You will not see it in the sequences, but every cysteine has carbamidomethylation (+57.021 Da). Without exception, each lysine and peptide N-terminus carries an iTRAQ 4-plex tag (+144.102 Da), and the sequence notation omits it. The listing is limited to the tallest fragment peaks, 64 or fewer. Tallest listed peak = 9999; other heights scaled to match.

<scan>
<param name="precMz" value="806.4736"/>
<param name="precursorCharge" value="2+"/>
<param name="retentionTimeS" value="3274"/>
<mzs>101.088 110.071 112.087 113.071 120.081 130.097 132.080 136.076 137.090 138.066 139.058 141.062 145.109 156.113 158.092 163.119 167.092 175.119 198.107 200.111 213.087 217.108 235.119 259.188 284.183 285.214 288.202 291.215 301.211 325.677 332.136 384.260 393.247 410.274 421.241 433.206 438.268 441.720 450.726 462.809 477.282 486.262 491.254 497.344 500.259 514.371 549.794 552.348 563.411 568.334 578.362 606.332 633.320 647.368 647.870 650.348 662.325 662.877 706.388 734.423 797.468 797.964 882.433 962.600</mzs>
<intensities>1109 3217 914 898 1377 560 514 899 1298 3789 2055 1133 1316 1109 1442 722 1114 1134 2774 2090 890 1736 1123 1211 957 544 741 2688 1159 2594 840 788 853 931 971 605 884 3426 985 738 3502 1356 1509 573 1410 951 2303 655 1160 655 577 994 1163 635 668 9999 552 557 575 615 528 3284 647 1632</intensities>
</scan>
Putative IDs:
#1 RHPDYSVVLLLR [99%]
Mods: only the fixed ones
Precursor mass error: -3.2 ppm
Matched intensity: 53%
Backbone bonds with an ion: 9 of 11
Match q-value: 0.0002
Protein match: Albumin (ALB, P02768)
Location: 361-372
Organism: Homo sapiens
Measured neutral mass: 1610.933 Da
Residues the ladder does not order: P3-D4, Y5-S6
Interpreted peaks: 650.35 b4, 441.72 b6-H2O^2, 797.96 precursor-NH3^2, 110.07 imm H, 549.79 b8^2, 962.60 y8, 491.25 b7-H2O^2, 158.09 y1-NH3, 500.26 b7^2, 145.11 cleaved tag, 633.32 b4-NH3, 301.21 b1, 175.12 y1, 235.12 HP internal, 606.33 b9^2, 450.73 b6^2, 421.24 b2-NH3, 514.37 y4, 410.27 a2, 112.09 imm R-NH3, 136.08 imm Y, 213.09 PD internal, 438.27 b2, 384.26 y3-NH3, 288.20 y2, 647.87 y11-H2O^2 M+1, 882.43 b6-H2O, 647.37 y11-H2O^2, 497.34 y4-NH3, 662.88 b10^2, 797.47 precursor-H2O^2

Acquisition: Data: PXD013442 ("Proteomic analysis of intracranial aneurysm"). Taxonomy: Homo sapiens. Recorded for this sample: material: brain vessel tissue; groups in itraq mix: control and three intracranial aneurysm subgroups (pooled). Proteolysis was carried out with trypsin. Instrument: LTQ Orbitrap, HCD.